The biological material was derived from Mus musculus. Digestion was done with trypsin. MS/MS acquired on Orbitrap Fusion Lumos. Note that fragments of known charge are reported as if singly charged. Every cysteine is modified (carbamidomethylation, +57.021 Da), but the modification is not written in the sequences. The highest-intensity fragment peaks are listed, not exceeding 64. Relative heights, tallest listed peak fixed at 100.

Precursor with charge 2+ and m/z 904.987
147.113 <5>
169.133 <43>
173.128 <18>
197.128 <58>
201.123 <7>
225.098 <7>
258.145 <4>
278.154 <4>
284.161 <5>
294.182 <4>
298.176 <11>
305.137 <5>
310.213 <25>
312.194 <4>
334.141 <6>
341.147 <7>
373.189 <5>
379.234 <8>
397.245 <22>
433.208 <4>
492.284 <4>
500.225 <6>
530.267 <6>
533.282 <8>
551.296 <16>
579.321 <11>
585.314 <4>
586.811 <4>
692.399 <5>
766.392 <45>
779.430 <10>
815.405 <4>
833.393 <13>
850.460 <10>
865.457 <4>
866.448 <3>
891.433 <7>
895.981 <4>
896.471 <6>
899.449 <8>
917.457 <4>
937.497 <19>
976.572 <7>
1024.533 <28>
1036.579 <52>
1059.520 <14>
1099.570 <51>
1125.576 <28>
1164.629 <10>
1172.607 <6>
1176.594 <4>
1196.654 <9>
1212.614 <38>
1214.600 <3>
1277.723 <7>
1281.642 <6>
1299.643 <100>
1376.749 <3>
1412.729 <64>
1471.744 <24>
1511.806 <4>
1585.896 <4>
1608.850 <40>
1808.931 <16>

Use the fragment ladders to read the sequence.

The precursor is at m/z 904.987, its charge is 2+, and its neutral mass is 1807.959 Da.

In the y series, reading runs from the C-terminus and begins at water plus a proton (19.018):
y1 147.113: +128.095 = K
y2 278.154: +131.041 = M
y4 492.284: +214.130 = a gap consistent with L/I + T
y5 579.321: +87.037 = S
y6 692.399: +113.078 = L/I
y7 779.430: +87.031 = S
y8 850.460: +71.030 = A
y9 937.497: +87.037 = S
y10 1024.533: +87.036 = S
y11 1125.576: +101.043 = T
y12 1212.614: +87.038 = S
y13 1299.643: +87.029 = S
y14 1412.729: +113.086 = L/I
y15 1511.806: +99.077 = V
y16 1608.850: +97.044 = P
MH+ - last y ion: 200.12 = a gap consistent with L/I + S, or T + V

Reading the b ions from the N-terminus, with a proton (1.007) as the start:
b2 201.123: +200.116 = a gap consistent with L/I + S, or T + V
b3 298.176: +97.053 = P
b4 397.245: +99.069 = V

These steps get as far as <200.116>PVLSSTSSASLS<214.130>MK, leaving the gaps open. Mass does not tell L from I, so L stands for either.

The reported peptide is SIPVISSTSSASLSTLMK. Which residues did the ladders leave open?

- SI: calculated 200.116, observed 200.116
- TL: calculated 214.132, observed 214.130
Whole peptide: calculated 1807.960 Da, measured 1807.959.

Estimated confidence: 99%
Explained peaks: 147.113 y1+ | 169.133 internal PV-CO | 173.128 a2+ | 197.128 internal PV | 201.123 b2+ | 278.154 y2+ | 298.176 b3+ | 310.213 internal IPV | 379.234 b4-H2O+ | 397.245 b4+ | 433.208 internal STLM | 492.284 y4+ | 579.321 y5+ | 692.399 y6+ | 779.430 y7+ | 850.460 y8+ | 895.981 precursor-H2O++ | 896.471 precursor-NH3++ | 937.497 y9+ | 1024.533 y10+ | 1099.570 b12-H2O+ | 1125.576 y11+ | 1212.614 y12+ | 1281.642 y13-H2O+ | 1299.643 y13+ | 1412.729 y14+ | 1511.806 y15+ | 1608.850 y16+